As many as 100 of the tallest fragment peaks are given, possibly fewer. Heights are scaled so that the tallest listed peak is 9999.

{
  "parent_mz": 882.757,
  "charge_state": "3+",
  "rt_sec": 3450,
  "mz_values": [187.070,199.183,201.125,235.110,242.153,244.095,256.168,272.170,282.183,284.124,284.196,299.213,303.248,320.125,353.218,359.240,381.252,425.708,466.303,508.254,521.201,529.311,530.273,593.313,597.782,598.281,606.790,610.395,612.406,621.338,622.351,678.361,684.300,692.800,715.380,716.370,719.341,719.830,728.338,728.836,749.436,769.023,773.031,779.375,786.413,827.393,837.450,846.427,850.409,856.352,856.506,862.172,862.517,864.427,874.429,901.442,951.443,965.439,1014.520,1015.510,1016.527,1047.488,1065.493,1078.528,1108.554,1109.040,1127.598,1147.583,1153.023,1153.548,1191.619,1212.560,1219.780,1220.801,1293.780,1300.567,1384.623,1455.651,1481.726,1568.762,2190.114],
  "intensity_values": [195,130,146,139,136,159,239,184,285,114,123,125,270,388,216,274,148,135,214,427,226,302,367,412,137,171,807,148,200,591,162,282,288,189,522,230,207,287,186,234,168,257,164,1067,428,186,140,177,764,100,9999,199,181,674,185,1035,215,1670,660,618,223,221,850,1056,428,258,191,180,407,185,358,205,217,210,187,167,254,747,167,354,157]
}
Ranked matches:
  HGK[+56.0262]ELGGESNFGDALLDAGESM[+15.9949]K[+56.0262]R, probability 90%
Modifications: propionylation on K3, oxidation on M22 and propionylation on K23 | Calculated mass: 2645.2391 Da | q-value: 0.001 | Protein match: Endophilin-A2 (SH3GL1, Q99961) | Position in protein: 100-123 | Taxon: Homo sapiens | Measured neutral mass: 2645.249 Da | Order not shown by the fragments: H1-E4, G7-E8, G12-D13, G19-E20, S21-M22, K23-R24
Explained peaks: 359.24 y2+; 593.31 y4+; 779.38 y6+; 850.41 y7+; 425.71 y7++; 965.44 y8+; 1078.53 y9+; 1191.62 y10+; 508.25 b4+; 621.34 b5+; 678.36 b6+; 864.43 b8+; 951.44 b9+; 1065.49 b10+; 1212.56 b11+; 606.79 b11++; 1384.62 b13+; 692.80 b13++; 1455.65 b14+; 728.34 b14++; 1568.76 b15+; 529.31 y4-CH4SO+; 715.38 y6-CH4SO+; 786.41 y7-CH4SO+; 901.44 y8-CH4SO+; 1014.52 y9-CH4SO+; 846.43 b8-H2O+; 1047.49 b10-H2O+; 597.78 b11-H2O++; 598.28 b11-NH3++; 684.30 b13-NH3++; 719.83 b14-NH3++; 244.10 int. GGE; 320.13 int. FGD; 728.84 b14++ M+1

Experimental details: Organism: Homo sapiens. Sample details: strain: U2OS; material: cells (histone gel bands from total extract). Digest: trypsin. MS instrument: Q Exactive HF | fragmentation: HCD.